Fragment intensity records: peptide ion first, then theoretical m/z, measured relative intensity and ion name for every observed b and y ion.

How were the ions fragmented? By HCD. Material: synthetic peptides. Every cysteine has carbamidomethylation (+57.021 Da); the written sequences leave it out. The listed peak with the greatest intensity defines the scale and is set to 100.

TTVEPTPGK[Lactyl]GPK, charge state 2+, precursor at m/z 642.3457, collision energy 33
147.113 3 y1
203.103 19 b2
244.166 4 y2
301.187 7 y3
302.171 7 b3
328.192 8 y6 2+
378.716 1 y7 2+
427.243 14 y8 2+
431.214 5 b4
501.303 2 y4
558.325 2 y5
655.377 57 y6
756.425 8 y7
853.478 100 y8
982.520 22 y9
983.504 8 b9
1081.589 14 y10

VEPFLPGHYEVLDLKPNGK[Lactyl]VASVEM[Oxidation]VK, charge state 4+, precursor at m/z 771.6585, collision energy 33
147.113 44 y1
229.118 100 b2
246.181 16 y2
393.217 21 y3
520.764 21 b9 2+
522.259 25 y4
568.305 12 y10 2+
568.306 12 y15 3+
621.328 10 y5
634.819 16 b11 2+
650.344 13 b17 3+
673.853 64 y12 2+
691.361 7 b12 2+
708.360 40 y6
737.900 24 y13 2+
779.397 60 y7
782.079 16 y20 3+
794.442 28 y14 2+
833.437 75 y22 3+
851.956 22 y15 2+
871.132 29 y23 3+
878.465 38 y8
908.498 22 y16 2+
952.505 7 y25 3+
958.032 10 y17 2+
1022.553 21 y18 2+
1040.520 21 b9
1104.085 11 y19 2+
1135.603 16 y10
1201.125 9 y21 2+
1249.646 24 y11
1249.652 24 y22 2+
1268.631 30 b11
1346.698 84 y12
1381.715 20 b12

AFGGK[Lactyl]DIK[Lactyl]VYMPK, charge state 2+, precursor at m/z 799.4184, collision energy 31
147.113 25 y1
219.113 23 b2
244.166 100 y2
276.134 10 b3
333.156 7 b4
375.206 25 y3
481.253 5 b8 2+
533.272 18 b5
538.269 28 y4
633.344 12 y9 2+
637.338 20 y5
648.299 9 b6
761.383 12 b7
837.454 26 y6
950.538 23 y7
961.499 3 b8
1065.565 41 y8
1223.631 4 b10
1265.681 10 y9
1322.702 2 y10
1379.724 19 y11

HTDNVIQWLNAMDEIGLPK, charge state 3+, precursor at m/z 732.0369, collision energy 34
147.113 22 y1
239.114 9 b2
244.166 71 y2
340.672 7 b6 2+
357.250 7 y3
386.216 6 y7 2+
404.701 6 b7 2+
414.271 26 y4
468.184 20 b4
527.355 8 y5
567.252 88 b5
646.823 7 b11 2+
656.398 10 y6
680.336 47 b6
771.425 20 y7
808.395 100 b7
902.465 27 y8
973.502 20 y9
978.498 7 y17 2+
994.474 32 b8
1087.545 44 y10
1200.629 12 y11

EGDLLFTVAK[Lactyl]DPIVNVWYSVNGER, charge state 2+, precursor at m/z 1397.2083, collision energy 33
175.119 12 y1
187.071 1 b2
302.098 22 b3
304.162 1 y2
361.183 6 y3
415.182 12 b4
475.226 12 y4
528.266 12 b5
574.294 4 y5
661.326 20 y6
675.335 4 b6
776.383 4 b7
824.390 18 y7
875.451 2 b8
892.477 1 b16 2+
946.488 2 b9
1010.469 28 y8
1109.537 9 y9
1146.604 1 b10
1223.580 27 y10
1322.649 15 y11
1358.684 1 b12
1435.733 3 y12
1532.786 100 y13
1647.812 25 y14
1847.929 10 y15
1918.966 14 y16

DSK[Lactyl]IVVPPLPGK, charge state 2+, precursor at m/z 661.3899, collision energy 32
147.113 14 y1
203.066 3 b2
204.134 7 y2
301.187 31 y3
403.182 51 b3
460.302 1 y9 2+
511.324 7 y5
516.266 20 b4
560.360 2 y10 2+
608.377 100 y6
615.335 10 b5
707.445 21 y7
714.403 10 b6
806.513 23 y8
908.509 1 b8
919.598 15 y9
1021.593 2 b9
1119.714 1 y10

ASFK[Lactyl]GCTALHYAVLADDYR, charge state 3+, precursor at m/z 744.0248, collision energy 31
175.119 37 y1
282.145 1 b5 2+
306.145 5 b3
338.182 77 y2
453.209 6 y3
506.261 7 b4
563.282 6 b5
568.236 8 y4
611.796 4 y10 2+
639.273 27 y5
668.338 45 y11 2+
752.357 18 y6
754.381 19 y13 2+
851.426 14 y7
922.463 21 y8
1008.482 100 b9
1028.478 6 b18 2+
1085.526 22 y9
1222.585 19 y10
1335.669 14 y11
1406.706 3 y12
1507.754 6 y13

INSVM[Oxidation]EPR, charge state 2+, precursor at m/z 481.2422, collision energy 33
175.119 27 y1
228.134 28 b2
272.172 62 y2
274.628 1 y4 2+
315.166 7 b3
324.163 2 y5 2+
367.679 1 y6 2+
401.214 9 y3
548.250 54 y4
647.318 19 y5
734.350 100 y6
848.393 58 y7

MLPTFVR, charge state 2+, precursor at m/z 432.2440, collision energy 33
175.119 32 y1
245.132 9 b2
274.187 4 y2
310.182 22 y5 2+
421.256 27 y3
522.303 49 y4
619.356 100 y5
732.440 5 y6

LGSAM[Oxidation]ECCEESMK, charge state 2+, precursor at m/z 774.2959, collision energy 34
147.113 100 y1
171.113 34 b2
258.145 36 b3
329.182 23 b4

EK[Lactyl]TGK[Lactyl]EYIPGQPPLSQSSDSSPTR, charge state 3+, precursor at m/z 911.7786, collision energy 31
175.119 17 y1
330.166 6 b2
409.201 5 b6 2+
431.214 6 b3
460.251 3 y4
482.720 1 y9 2+
488.235 5 b4
547.274 6 b8 2+
547.283 6 y5
631.305 6 y12 2+
662.310 6 y6
679.831 100 y13 2+
688.341 8 b11 2+
785.393 1 b13 2+
817.394 2 b6
820.897 14 y16 2+
836.374 7 y8
877.439 6 y17 2+
885.451 3 b15 2+
949.481 3 b16 2+
964.433 6 y9
980.457 11 b7
1051.465 10 y10
1093.541 14 b8
1164.549 1 y11
1181.058 2 b21 2+
1190.594 4 b9
1202.585 1 y22 2+
1247.615 1 b10
1261.602 14 y12
1358.655 20 y13
1375.674 1 b11
1543.735 1 y15
1640.787 1 y16

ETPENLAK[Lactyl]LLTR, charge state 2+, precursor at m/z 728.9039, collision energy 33
175.119 13 y1
231.098 6 b2
276.167 18 y2
328.150 2 b3
387.248 1 y6 2+
389.251 19 y3
443.790 1 y7 2+
457.193 1 b4
502.335 27 y4
565.332 1 y9 2+
571.236 1 b5
613.859 55 y10 2+
664.383 2 y11 2+
684.320 1 b6
702.451 44 y5
755.357 1 b7
773.488 100 y6
886.572 36 y7
1000.615 76 y8
1068.557 1 b9
1129.658 34 y9
1226.710 51 y10

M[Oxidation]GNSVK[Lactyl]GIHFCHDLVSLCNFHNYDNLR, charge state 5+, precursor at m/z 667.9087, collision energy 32
175.119 74 y1
205.064 67 b2
288.203 42 y2
319.107 55 b3
398.188 33 y9 3+
402.246 93 y3
406.139 21 b4
466.223 24 y7 2+
486.220 22 b12 3+
505.208 12 b5
506.748 9 b9 2+
539.757 15 y8 2+
551.260 22 y13 3+
596.778 19 y9 2+
627.297 46 y15 3+
672.983 7 y16 3+
680.336 24 y5
705.324 21 b6
726.327 7 y17 3+
728.827 6 b12 2+
733.336 3 y11 2+
762.345 32 b7
776.852 5 y12 2+
794.379 67 y6
802.366 2 b20 3+
826.386 17 y13 2+
931.438 63 y7
944.443 100 y22 3+
1008.971 16 y16 2+
1012.488 7 b9
1072.490 5 b18 2+
1129.511 2 b19 2+
1192.549 22 y9